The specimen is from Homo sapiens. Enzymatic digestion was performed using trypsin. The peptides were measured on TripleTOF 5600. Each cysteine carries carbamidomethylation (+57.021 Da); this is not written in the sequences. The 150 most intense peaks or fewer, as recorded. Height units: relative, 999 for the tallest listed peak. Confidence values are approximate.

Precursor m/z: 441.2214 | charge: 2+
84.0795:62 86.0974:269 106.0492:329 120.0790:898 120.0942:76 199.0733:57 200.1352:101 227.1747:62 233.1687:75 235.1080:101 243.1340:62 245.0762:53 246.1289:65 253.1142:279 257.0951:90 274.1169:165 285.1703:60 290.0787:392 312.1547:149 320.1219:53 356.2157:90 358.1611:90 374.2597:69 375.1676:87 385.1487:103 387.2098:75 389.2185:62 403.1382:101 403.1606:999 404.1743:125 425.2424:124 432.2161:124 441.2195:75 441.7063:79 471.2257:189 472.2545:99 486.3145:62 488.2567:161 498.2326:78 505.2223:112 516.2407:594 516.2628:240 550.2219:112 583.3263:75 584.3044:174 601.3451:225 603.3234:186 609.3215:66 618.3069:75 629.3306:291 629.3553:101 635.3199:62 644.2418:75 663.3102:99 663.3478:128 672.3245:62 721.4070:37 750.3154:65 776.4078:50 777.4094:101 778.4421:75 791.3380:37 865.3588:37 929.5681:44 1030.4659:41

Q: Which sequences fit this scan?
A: ICELLFS
Chance of being right: 0.99

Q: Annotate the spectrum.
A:
106.0492  y1
253.1142  y2
274.1169  b2
403.1606  b3
516.2407  b4
629.3306  b5
776.4078  b6
235.1080  y2-H2O
385.1487  b3-H2O
498.2326  b4-H2O
246.1289  a2
375.1676  a3
432.2161  prec-H2O 2+
441.2195  prec 2+
227.1747  LL internal
290.0787  CE internal
356.2157  ELL internal
86.0974  Imm-L/I
120.0790  Imm-F

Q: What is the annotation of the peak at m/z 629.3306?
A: At m/z 629.3306 the ion is b5, which denotes the first 5 residues (ICELL), charge 1+.

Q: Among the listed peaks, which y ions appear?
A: y1 and y2.